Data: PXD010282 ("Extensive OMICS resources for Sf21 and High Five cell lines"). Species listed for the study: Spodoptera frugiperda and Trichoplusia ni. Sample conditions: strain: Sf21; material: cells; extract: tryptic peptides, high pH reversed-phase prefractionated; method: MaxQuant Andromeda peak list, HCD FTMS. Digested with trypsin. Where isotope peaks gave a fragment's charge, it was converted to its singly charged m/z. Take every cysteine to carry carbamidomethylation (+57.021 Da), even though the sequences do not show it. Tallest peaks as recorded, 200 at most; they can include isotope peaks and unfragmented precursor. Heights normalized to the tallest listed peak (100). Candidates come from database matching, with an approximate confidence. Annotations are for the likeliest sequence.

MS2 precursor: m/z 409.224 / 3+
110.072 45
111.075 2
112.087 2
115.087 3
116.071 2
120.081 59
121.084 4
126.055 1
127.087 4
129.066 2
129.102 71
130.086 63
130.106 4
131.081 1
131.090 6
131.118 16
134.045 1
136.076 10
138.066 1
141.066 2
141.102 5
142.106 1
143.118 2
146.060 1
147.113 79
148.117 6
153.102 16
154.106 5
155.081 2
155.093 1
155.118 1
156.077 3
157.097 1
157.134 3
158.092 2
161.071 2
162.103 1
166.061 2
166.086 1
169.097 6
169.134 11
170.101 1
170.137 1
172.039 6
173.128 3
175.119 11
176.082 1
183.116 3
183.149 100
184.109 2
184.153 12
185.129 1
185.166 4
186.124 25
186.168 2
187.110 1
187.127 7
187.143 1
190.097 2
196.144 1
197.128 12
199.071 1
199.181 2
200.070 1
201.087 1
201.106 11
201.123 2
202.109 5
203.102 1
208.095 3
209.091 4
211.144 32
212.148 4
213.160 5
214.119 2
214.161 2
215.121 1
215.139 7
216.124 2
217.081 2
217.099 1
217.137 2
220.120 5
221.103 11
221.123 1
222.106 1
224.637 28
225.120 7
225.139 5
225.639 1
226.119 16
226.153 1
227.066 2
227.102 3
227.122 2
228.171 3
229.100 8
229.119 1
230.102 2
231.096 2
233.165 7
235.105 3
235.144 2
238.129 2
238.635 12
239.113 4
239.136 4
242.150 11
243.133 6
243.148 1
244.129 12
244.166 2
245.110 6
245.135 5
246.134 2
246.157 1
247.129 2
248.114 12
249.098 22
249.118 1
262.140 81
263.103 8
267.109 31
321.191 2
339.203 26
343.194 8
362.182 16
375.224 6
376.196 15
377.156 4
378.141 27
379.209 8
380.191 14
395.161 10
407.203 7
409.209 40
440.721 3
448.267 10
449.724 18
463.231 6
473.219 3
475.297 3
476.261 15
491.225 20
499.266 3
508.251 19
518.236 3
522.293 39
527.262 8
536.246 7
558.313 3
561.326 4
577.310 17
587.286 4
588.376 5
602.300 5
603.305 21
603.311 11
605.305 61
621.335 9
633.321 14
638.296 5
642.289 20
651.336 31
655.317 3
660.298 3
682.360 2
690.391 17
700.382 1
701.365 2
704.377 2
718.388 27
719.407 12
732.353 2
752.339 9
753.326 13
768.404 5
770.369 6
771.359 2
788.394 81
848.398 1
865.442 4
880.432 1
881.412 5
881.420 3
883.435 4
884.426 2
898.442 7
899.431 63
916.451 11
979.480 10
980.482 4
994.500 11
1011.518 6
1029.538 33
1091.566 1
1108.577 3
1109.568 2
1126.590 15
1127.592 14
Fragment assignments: 788.394: y6 | 262.140: y2 | 147.113: y1 | 129.102: y1-H2O | 899.431: y7-NH3 | 130.086: y1-NH3 | 605.305: int. PLQHE | 120.081: F immonium | 110.072: H immonium | 522.293: y4 | 1029.538: y8 | 651.336: y5 | 718.388: int. PLQHEL | 339.203: int. PLQ | 508.251: int. LQHE | 449.724: y7-H2O^2 | 362.182: int. HEL-H2O | 476.261: int. PLQH | 1126.590: y9 | 633.321: y5-H2O | 1127.592: y9+i | 380.191: int. HEL | 197.128: b2 | 244.129: y2-H2O | 916.451: y7 | 169.134: a2 | 527.262: int. HELF | 379.209: int. LQH | 898.442: y7-H2O | 148.117: y1+i | 131.090: y1-NH3+i | 1011.518: y8-H2O | 121.084: F immonium+i | 130.106: y1-H2O+i | 1108.577: y9-H2O | 704.377: b6 | 111.075: H immonium+i | 170.137: a2+i
Peptide: VPLQHELFDK
Posterior probability: 98%
Modifications: none
Explained intensity: 49%
Bond coverage: 8 of 9
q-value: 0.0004
Measured neutral mass: 1224.650 Da
Stretches of unproven order: L7-F8